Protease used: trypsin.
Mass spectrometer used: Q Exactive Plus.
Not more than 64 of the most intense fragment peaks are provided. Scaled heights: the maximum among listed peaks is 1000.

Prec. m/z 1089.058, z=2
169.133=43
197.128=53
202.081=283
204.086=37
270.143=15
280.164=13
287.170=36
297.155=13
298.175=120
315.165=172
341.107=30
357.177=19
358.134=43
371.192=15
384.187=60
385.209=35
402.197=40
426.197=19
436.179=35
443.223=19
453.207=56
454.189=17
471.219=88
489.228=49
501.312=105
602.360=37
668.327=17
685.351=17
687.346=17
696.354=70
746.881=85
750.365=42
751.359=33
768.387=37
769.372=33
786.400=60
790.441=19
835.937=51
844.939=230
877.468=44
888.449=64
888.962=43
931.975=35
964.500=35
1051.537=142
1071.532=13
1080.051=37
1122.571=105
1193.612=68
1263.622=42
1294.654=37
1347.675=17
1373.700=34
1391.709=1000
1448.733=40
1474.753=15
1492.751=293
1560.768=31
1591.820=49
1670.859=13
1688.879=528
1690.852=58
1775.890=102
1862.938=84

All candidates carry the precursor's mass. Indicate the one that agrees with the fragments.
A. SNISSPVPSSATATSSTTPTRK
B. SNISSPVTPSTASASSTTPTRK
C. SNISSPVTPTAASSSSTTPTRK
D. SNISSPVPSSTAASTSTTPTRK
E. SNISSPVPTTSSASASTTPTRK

It's C: SNISSPVTPTAASSSSTTPTRK.

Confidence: 99%
Fragment matches:
| m/z | ion |
|---|---|
| 1391.709 | y14 |
| 1688.879 | y17 |
| 1492.751 | y15 |
| 202.081 | b2 |
| 844.939 | y17(2+) |
| 315.165 | b3 |
| 1051.537 | y10 |
| 298.175 | internal-PVT |
| 1122.571 | y11 |
| 501.312 | y4 |
| 1775.890 | y18 |
| 471.219 | b5-H2O |
| 746.881 | y15(2+) |
| 1862.938 | y19 |
| 696.354 | y14(2+) |
| 1193.612 | y12 |
| 888.449 | y18(2+) |
| 786.400 | b8 |
| 384.187 | b4-H2O |
| 197.128 | internal-PV |
| 835.937 | y17-H2O(2+) |
| 489.228 | b5 |
| 1591.820 | y16 |
| 877.468 | y8 |
| 169.133 | internal-PV-CO |
| 402.197 | b4 |
| 768.387 | b8-H2O |
| 1294.654 | y13 |
| 1080.051 | p-H2O(2+) |
| 602.360 | y5 |
| 287.170 | a3 |
| 385.209 | internal-ISSP |
| 931.975 | y19(2+) |
| 964.500 | y9 |
| 1373.700 | y14-H2O |
| 769.372 | b8-NH3 |
| 790.441 | y7 |
| 668.327 | b7-NH3 |
| 687.346 | y14-H2O(2+) |
| 685.351 | b7 |
| 1474.753 | y15-H2O |
| 270.143 | internal-PTA |
| 371.192 | internal-SSPV |
| 1670.859 | y17-H2O |
| 280.164 | internal-PVT-H2O |
| 297.155 | b3-H2O |